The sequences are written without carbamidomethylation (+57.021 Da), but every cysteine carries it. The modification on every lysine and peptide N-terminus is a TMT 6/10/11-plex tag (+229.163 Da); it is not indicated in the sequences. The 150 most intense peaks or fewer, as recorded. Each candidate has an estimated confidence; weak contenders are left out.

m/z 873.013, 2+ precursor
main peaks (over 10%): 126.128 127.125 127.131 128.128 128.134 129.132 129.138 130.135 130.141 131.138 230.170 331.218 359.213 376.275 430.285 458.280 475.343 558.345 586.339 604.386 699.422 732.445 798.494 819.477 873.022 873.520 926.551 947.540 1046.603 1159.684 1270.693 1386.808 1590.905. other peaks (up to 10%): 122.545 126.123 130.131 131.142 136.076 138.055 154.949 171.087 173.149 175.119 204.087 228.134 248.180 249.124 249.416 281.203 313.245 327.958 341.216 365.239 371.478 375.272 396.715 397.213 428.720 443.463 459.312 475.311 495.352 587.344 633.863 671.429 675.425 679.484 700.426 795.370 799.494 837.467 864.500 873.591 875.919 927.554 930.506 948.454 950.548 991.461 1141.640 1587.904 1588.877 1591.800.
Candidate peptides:
  EVQLVQSGAEVK [very high]
Modified residues: only the fixed ones; Formula: C71[13C]8H135N17[15N]2O24; Calculated monoisotopic mass: 1744.0136 Da; Share of listed intensity explained: 81%; Specificity: one end was not made by the enzyme; Residues whose order the peaks leave open: none
Annotated peaks: 376.275 [y1+ +K], 475.343 [y2+ +V], 604.386 [y3+ +E], 675.425 [y4+ +A], 732.445 [y5+ +G], 819.477 [y6+ +S], 947.540 [y7+ +Q], 1046.603 [y8+ +V], 1159.684 [y9+ +L], 1386.808 [y11+ +VQ], 359.213 [b1+ +E], 458.280 [b2+ +V], 586.339 [b3+ +Q], 699.422 [b4+ +L], 798.494 [b5+ +V], 926.551 [b6+ +Q], 1141.640 [b9+ +SGA], 1270.693 [b10+ +E], 930.506 [y7-NH3+], 331.218 [a1+], 430.285 [a2+], 558.345 [a3+], 671.429 [a4+], 864.500 [prec-NH3++], 228.134 [internal VQ], 341.216 [internal VQL], 230.170 [cleaved tag], 126.123 [reporter ion], 126.128 [reporter ion], 127.125 [reporter ion], 127.131 [reporter ion], 128.128 [reporter ion], 128.134 [reporter ion], 129.132 [reporter ion], 129.138 [reporter ion], 130.131 [reporter ion], 130.135 [reporter ion], 130.141 [reporter ion], 131.138 [reporter ion], 131.142 [reporter ion], 587.344 [b3+ 13C], 700.426 [b4+ 13C], 799.494 [b5+ 13C], 927.554 [b6+ 13C]

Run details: The origin of the sample is Homo sapiens. Recorded for this sample: material: lung tissue; clinical group: never-smoker lung adenocarcinoma without EGFR or ALK alteration; extract: tryptic peptides, high-pH reversed-phase fraction, global proteome; fraction: 11. Digestion of the proteins employed trypsin. How were the spectra acquired? On Q Exactive, using HCD.